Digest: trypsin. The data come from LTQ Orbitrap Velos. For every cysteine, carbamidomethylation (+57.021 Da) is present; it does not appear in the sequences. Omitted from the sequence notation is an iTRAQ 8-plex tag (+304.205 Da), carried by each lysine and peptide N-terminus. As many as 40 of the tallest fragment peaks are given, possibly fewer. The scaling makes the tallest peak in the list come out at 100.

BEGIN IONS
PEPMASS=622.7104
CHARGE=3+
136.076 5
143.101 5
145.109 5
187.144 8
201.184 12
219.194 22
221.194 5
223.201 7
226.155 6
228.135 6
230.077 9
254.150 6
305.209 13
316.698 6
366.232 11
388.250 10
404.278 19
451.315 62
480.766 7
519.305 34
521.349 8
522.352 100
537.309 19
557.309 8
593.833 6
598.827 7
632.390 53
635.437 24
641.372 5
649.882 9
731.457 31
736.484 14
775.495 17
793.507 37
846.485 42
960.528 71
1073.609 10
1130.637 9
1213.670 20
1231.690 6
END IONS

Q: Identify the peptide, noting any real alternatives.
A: VDLVN[Deamidated]NLGTIAK (98%)

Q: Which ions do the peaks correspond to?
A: internal NL = 228.14, internal N[Deamidated]N = 230.08, tag ion = 305.21, y5-H2O++ = 388.25, b1 = 404.28, y1 = 451.32, b2 = 519.31, y2 = 522.35, b3 = 632.39, y3 = 635.44, b4 = 731.46, y4 = 736.48, y5-H2O = 775.50, y5 = 793.51, b5 = 846.49, b6 = 960.53, b7 = 1073.61, b8 = 1130.64, b9-H2O = 1213.67, b9 = 1231.69

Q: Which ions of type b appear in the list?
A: b1, b2, b3, b4, b5, b6, b7, b8 and b9.